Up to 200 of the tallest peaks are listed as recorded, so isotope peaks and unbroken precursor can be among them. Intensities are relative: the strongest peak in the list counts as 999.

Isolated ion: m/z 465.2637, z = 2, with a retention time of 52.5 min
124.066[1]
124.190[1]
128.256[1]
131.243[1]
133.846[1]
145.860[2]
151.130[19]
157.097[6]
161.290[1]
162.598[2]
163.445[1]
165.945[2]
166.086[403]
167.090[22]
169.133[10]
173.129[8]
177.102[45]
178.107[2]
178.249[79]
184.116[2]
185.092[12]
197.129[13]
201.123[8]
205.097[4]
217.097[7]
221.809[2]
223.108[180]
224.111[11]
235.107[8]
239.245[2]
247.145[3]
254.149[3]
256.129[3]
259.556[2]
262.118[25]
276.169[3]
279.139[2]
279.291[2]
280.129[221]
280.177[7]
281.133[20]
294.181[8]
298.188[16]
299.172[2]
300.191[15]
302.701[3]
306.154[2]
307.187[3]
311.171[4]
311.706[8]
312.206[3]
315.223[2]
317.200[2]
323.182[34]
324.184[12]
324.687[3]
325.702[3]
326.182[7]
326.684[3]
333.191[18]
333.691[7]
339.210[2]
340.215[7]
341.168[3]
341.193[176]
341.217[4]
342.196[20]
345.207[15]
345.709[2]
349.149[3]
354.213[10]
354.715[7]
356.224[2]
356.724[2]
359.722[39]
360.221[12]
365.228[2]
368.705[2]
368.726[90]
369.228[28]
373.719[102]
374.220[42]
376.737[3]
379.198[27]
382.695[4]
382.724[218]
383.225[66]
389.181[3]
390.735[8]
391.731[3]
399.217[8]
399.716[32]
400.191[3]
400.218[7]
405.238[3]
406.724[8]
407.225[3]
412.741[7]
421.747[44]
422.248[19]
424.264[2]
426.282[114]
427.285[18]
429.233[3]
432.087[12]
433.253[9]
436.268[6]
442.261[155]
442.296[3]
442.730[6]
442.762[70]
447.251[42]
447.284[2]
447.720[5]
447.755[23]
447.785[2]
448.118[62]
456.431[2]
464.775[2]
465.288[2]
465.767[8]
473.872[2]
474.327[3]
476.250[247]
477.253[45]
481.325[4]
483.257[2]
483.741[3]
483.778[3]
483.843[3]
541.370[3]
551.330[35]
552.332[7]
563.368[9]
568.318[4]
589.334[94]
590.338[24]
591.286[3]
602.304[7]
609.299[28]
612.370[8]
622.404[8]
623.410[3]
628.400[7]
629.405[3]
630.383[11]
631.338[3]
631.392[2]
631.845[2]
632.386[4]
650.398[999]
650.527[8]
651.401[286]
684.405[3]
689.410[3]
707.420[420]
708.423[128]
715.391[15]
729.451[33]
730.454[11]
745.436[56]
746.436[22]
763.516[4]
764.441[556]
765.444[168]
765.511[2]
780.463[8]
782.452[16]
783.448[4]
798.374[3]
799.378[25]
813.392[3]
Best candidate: SPRLPVGGF (almost certain, 99%)
Modified residues: none; Formula: C43H68N12O11; Monoisotopic mass: 928.5131 Da; Precursor mass error: -0.2 ppm; From protein: E3 ubiquitin-protein ligase TRIP12 (TRIP12, Q14669); Residues: 1921-1929; Neutral mass: 928.513 Da; Order not shown by the fragments: none
Identified fragments: 650.398 is b6, 764.441 is b8, 707.420 is b7, 166.086 is y1, 651.401 is b6 13C, 476.250 is y5, 280.129 is y3, 382.724 is b8++, 223.108 is y2, 341.193 is b3, 765.444 is b8 13C, 708.423 is b7 13C, 373.719 is b8-H2O++, 589.334 is y6, 383.225 is b8++ 13C, 745.436 is y7, 477.253 is y5 13C, 421.747 is y8++, 374.220 is b8-H2O++ 13C, 551.330 is b5, 323.182 is b3-H2O, 379.198 is y4, 262.118 is y3-H2O, 590.338 is y6 13C, 746.436 is y7 13C, 167.090 is y1 13C, 342.196 is b3 13C, 281.133 is y3 13C, 422.248 is y8++ 13C, 345.207 is b7-H2O++, 197.129 is internal PV, 324.184 is b3-H2O 13C, 185.092 is b2, 224.111 is y2 13C, 354.213 is b7++, 169.133 is internal PV-CO, 563.368 is internal PRLPV, 622.404 is a6, 354.715 is b7++ 13C, 552.332 is b5 13C, 436.268 is b4-H2O, 157.097 is a2, 205.097 is y2-H2O, 632.386 is b6-H2O, 311.171 is internal PVGG, 325.702 is b6++, 276.169 is b5++, 623.410 is a6 13C, 689.410 is b7-H2O, 254.149 is internal PVG, 345.709 is b7-H2O++ 13C

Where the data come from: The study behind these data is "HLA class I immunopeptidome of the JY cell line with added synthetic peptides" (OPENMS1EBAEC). The sample under study is from Homo sapiens. No enzymatic digestion preceded the measurement of these peptides. Precursors were fragmented using CID.